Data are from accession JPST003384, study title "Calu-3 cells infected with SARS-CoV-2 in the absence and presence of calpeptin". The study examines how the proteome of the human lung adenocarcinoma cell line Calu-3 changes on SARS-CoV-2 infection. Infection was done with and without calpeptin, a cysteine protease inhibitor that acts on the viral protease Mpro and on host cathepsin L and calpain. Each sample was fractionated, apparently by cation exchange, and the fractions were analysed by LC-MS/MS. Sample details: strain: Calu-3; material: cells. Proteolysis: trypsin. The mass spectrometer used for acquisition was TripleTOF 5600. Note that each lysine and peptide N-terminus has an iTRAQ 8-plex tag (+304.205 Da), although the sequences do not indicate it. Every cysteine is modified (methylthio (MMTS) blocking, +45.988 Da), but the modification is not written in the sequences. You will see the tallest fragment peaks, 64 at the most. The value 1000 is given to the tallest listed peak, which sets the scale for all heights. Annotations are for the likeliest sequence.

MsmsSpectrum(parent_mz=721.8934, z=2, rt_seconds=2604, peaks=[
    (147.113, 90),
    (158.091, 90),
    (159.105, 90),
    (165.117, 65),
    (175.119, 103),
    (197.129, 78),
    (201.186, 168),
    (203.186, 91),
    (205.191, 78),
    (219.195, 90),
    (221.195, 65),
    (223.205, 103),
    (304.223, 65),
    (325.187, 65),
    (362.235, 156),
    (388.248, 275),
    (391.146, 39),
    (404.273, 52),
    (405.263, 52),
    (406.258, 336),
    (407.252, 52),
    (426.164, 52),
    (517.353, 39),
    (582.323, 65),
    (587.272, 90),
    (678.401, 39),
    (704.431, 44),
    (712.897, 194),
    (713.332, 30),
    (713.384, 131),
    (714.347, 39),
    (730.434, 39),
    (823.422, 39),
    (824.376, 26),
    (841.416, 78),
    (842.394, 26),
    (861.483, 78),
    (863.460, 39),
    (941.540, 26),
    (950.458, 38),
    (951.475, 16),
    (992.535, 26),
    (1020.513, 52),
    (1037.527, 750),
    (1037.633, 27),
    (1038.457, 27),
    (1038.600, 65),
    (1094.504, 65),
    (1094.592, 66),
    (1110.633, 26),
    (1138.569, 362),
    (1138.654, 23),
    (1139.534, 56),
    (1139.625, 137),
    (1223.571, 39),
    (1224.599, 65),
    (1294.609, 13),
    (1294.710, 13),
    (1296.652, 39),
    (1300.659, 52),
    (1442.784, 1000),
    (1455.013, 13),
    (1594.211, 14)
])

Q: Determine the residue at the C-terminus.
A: That is arginine (R).

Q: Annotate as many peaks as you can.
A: 175.119: y1+; 841.416: y6+; 1037.527: y8+; 406.258: b1+; 730.434: b4+; 861.483: b5+; 992.535: b6+; 158.091: y1-NH3+; 824.376: y6-NH3+; 1020.513: y8-NH3+; 1138.569: b7-NH3+; 712.897: prec-H2O++; 713.384: prec-NH3++; 1442.784: prec+; 325.187: int. PVQ; 391.146: int. QMM; 587.272: int. PVQMM

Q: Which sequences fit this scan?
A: TPVQMMYLR (confidence 98%)